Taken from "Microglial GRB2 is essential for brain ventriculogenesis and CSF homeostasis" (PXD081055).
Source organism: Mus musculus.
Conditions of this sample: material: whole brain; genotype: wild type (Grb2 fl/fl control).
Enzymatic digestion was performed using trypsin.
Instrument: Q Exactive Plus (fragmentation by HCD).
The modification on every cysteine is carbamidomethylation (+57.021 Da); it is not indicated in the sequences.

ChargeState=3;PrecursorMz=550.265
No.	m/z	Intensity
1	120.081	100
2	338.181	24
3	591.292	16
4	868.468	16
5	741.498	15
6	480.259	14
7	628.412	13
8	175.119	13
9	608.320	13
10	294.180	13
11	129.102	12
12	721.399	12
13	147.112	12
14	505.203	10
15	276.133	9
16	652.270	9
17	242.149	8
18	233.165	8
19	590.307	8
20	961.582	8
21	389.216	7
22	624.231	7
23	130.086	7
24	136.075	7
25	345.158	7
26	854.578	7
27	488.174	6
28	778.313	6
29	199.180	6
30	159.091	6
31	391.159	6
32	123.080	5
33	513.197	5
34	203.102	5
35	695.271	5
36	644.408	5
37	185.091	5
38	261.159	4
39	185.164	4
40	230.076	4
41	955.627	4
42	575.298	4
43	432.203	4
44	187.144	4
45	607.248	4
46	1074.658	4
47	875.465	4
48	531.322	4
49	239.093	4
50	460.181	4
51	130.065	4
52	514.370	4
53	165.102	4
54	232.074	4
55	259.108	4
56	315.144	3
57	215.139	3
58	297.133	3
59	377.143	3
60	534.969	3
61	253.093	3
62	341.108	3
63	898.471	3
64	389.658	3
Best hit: FQDNFEFIQWFK
Est. probability: 0.99
Could also be: none found
Modified residues: none
Monoisotopic mass: 1647.7722 Da
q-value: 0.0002
Source protein: Microtubule-associated protein RP/EB family member 3 (Mapre3, Q6PER3)
Species: Mus musculus
Precursor neutral mass: 1647.773 Da
Order taken from the database: F1-Q2
Fragment matches:
  147.112 y1 +K
  294.180 y2 +F
  480.259 y3 +W
  608.320 y4 +Q
  721.399 y5 +I
  868.468 y6 +F
  276.133 b2 +FQ
  391.159 b3 +D
  505.203 b4 +N
  652.270 b5 +F
  129.102 y1-18
  130.086 y1-17
  590.307 y4-18
  591.292 y4-17
  259.108 b2-17
  488.174 b4-17
  230.076 internal-DN
  233.165 internal-FI-28
  242.149 internal-IQ
  261.159 internal-FI
  315.144 internal-QW
  377.143 internal-DNF
  389.216 internal-FIQ
  575.298 internal-FIQW
  120.081 Imm-F
  159.091 Imm-W
Another precursor seems to contribute: HDADGQATLLNLLLR/3 at m/z 550.64, with y1 175.119, b2 253.093, y4 514.370, b6 624.231, y5 628.412, b7 695.271, y6 741.498, y7 854.578, y8 955.627